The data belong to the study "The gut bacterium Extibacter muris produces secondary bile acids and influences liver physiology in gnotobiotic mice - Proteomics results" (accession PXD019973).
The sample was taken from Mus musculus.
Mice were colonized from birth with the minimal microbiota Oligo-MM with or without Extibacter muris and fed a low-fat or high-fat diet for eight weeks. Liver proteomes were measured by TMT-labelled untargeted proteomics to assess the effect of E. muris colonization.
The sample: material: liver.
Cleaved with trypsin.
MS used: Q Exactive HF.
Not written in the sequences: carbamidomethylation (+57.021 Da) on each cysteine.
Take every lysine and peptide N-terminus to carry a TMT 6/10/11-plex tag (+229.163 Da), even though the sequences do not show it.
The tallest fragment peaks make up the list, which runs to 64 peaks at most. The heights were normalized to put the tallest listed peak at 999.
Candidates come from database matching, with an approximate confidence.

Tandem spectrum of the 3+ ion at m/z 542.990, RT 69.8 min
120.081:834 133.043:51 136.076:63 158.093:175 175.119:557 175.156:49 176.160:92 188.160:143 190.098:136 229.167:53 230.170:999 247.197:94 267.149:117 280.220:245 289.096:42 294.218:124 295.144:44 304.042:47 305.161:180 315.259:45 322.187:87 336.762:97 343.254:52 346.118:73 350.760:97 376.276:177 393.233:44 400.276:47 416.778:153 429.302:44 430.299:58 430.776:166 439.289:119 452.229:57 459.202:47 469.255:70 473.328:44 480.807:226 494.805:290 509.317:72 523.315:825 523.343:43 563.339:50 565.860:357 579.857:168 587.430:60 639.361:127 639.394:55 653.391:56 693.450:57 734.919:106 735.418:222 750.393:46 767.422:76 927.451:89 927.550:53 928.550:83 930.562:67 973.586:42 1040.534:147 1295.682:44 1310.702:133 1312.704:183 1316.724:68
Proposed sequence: KLCQGLFFR [99%]
Protein match: Hypoxia up-regulated protein 1 (Hyou1, Q9JKR6) | Position in protein: 803-811 | Protein's organism: Mus musculus | Order not shown by the fragments: none
What each peak is:
230.170: tag ion
120.081: Imm-F
523.315: b5 2+
175.119: y1
494.805: b4 2+
305.161: y2-NH3
158.093: y1-NH3
579.857: b6 2+
430.776: b3 2+
1040.534: y8
639.361: y5
294.218: b1 2+
267.149: int. FF-CO
350.760: b2 2+
927.451: y7
322.187: y2
767.422: y6
346.118: int. CQG
469.255: y3
587.430: b1
452.229: y3-NH3
653.391: b7 2+
133.043: Imm-C(cam)
459.202: int. LCQG
750.393: y6-NH3
295.144: int. FF
289.096: int. CQ